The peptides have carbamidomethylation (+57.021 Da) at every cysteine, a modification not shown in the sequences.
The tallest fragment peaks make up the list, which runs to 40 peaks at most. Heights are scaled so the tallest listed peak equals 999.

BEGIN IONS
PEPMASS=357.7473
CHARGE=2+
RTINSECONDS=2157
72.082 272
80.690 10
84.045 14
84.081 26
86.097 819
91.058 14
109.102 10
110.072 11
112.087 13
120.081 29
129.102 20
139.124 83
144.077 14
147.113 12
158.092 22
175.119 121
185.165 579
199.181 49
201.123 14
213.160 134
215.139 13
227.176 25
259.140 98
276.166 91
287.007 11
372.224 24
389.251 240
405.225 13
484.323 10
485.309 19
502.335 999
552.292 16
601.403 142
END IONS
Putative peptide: LVGKVAK (confidence 75%); another sequence or form (confidence 25%)
Assignments: 147.113 = y1, 502.335 = y5, 601.403 = y6, 213.160 = b2, 129.102 = y1-H2O, 201.123 = y2-NH3, 485.309 = y5-NH3, 185.165 = a2, 72.082 = imm. V, 84.081 = imm. K-NH3, 86.097 = imm. L/I

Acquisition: The biological source of the sample is Schistosoma mansoni. Conditions of this sample: material: esophageal fragment; time: adult, 45 days after mouse infection. Digestion of the proteins employed trypsin.